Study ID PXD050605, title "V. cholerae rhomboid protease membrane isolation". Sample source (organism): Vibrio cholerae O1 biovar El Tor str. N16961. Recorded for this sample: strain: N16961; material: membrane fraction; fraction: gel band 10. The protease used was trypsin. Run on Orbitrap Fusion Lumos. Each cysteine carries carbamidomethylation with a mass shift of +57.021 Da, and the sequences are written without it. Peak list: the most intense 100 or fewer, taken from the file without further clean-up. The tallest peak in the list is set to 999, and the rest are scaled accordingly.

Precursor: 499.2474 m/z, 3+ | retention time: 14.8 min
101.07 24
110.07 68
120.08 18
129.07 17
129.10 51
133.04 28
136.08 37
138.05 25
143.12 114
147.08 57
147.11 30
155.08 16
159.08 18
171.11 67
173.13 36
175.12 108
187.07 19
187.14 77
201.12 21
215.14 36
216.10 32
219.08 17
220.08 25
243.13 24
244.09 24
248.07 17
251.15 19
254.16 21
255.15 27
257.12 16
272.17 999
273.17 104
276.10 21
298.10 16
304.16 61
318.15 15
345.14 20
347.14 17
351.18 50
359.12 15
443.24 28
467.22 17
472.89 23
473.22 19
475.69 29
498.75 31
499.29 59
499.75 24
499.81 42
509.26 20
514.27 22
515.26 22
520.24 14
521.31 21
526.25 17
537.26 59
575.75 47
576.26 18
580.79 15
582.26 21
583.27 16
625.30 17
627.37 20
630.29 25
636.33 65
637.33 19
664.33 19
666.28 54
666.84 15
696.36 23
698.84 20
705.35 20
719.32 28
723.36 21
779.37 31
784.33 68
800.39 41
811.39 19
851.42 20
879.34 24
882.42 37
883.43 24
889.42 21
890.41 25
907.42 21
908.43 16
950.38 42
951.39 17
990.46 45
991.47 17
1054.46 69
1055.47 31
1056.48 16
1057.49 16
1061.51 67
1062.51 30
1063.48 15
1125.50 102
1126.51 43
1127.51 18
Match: VAM[Oxidation]QLHGIDAGDPR
Certainty: very strong
Could also be: none
Modified residues: oxidation on M3
Calculated monoisotopic mass: 1494.7249 Da
Error: -3.0 ppm
Share of listed intensity explained: 44%
Species: Vibrio cholerae
Ions assigned: 175.12: y1 | 272.17: y2 | 515.26: y5 | 630.29: y6 | 800.39: y8 | 698.84: y13++ | 171.11: b2 | 318.15: b3 | 696.36: b6 | 254.16: y2-H2O | 255.15: y2-NH3 | 580.79: y11-H2O++ | 143.12: a2 | 129.07: internal AG | 159.08: internal DA-CO | 187.07: internal DA | 219.08: internal AM[Oxidation] | 244.09: internal DAG | 251.15: internal LH | 276.10: internal M[Oxidation]Q | 347.14: internal AM[Oxidation]Q | 359.12: internal DAGD | 101.07: immonium Q | 110.07: immonium H | 273.17: y2 isotope